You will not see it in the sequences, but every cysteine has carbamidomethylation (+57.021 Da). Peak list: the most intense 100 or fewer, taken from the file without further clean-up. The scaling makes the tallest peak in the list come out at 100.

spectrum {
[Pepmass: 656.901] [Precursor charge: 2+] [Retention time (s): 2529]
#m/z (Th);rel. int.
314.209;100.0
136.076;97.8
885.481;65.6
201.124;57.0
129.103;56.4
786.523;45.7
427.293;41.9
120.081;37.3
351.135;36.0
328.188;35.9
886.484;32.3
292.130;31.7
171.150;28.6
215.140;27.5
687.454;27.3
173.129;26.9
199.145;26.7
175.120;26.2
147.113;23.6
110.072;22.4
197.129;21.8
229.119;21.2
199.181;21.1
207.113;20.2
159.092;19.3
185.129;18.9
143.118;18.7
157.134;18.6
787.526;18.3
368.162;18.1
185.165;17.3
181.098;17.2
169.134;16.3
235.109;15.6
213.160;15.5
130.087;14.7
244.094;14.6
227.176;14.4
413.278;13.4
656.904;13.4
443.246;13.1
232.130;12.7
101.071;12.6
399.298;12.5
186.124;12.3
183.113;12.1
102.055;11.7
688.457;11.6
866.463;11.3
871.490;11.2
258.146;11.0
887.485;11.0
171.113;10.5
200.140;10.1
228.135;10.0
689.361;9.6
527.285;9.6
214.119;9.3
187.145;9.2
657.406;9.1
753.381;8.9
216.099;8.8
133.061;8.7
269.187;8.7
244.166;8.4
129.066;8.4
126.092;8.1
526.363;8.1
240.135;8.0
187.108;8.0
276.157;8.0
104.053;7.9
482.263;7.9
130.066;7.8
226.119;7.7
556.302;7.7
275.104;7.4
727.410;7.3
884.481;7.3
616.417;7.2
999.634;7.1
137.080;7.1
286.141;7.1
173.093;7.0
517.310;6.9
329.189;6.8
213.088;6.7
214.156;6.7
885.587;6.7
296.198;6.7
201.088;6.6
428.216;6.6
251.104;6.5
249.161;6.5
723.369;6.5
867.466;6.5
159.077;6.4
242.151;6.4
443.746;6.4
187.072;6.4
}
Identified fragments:
  102.055 immonium E
  157.134 a2
  175.120 y1
  185.129 b2
  428.216 b4
  527.285 b5
  616.417 y5
  656.904 p^2
  657.406 p^2 isotope
  687.454 y6
  688.457 y6 isotope
  786.523 y7
  787.526 y7 isotope
  885.587 y8
  999.634 y9
Top candidate: LAENVVAVLTKR 0.90
Mods: none; Formula: C58H105N17O17; Monoisotopic mass: 1311.7874 Da; Share of listed intensity explained: 14%; Bond coverage: 7 of 11; Measured neutral mass: 1311.787 Da; Order not fixed by the main ion series: L1-A2, V8-K11
Likely also present: VVEVPVGDALTGR (2+), giving b2 199.145, b3 328.188, y5 517.310, y7 689.361, b9 866.463, y9 885.481

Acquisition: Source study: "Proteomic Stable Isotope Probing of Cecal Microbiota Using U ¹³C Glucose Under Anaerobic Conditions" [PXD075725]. Proteins extracted from anaerobic cultures, FASP trypsin digestion (30 kDa filters), desalted; 1 µg peptides on XSelect CSH C18 nanoLC, 90 min gradient, Orbitrap Fusion DDA, HCD MS2 at 30,000 resolution, 5 m/z isolation window. Sample conditions: organism: mouse cecal microbiota; treatment: 100% U-13C glucose labelling; medium: deoxygenated M9 medium with 0.3 g/L sodium thioglycolate; setting: anaerobic incubation. Digestion was done with trypsin. Which instrument and fragmentation? Orbitrap Fusion Lumos and HCD.